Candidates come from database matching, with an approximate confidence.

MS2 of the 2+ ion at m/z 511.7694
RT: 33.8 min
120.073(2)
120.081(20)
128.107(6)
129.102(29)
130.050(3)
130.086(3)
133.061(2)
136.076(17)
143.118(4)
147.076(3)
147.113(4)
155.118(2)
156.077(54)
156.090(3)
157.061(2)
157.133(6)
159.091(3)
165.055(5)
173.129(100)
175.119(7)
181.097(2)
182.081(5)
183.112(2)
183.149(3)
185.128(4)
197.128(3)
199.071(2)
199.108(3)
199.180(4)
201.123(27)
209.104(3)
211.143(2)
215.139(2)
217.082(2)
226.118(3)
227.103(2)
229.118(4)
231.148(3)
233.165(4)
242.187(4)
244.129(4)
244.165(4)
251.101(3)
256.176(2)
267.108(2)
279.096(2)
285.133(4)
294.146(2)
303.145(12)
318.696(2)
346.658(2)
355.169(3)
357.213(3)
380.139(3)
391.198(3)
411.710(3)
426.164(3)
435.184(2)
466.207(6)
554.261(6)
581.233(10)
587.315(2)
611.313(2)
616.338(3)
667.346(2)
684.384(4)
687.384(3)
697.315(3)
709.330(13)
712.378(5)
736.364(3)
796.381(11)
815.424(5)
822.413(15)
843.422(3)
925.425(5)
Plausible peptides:
1. SIIKDYFH, probability 0.99
Formula: C49H71N11O13
Backbone bonds with an ion: 6 of 7
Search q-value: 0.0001
Source protein: Glycine amidinotransferase, mitochondrial (Gatm, Q9D964)
Position in protein: 198-205
Neutral mass: 1021.524 Da
Peptide ends: one end was not made by the enzyme
Order not shown by the fragments: S1-I2
Annotated peaks:
120.081	imm. F
136.076	imm. Y
156.077	y1
173.129	a2
183.112	b2-H2O
201.123	b2
242.187	int(IK)
244.129	int(KD)
251.101	int(DY-CO)
279.096	int(DY)
285.133	y2-H2O
303.145	y2
346.658	y5-NH3²⁺
355.169	y5²⁺
357.213	int(IKD)
411.710	y6²⁺
426.164	int(DYF)
466.207	y3
554.261	int(KDYF)
581.233	y4
709.330	y5
822.413	y6

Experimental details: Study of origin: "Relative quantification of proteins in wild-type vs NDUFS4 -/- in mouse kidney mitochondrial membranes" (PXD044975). The sample was sourced from Mus musculus. Sample details: material: kidney mitochondrial membranes; genotype: Ndufs4 knockout (-/-); health: Leigh syndrome model; time: age 4-5 weeks. The protease used was trypsin. Acquisition: HCD on Q Exactive HF.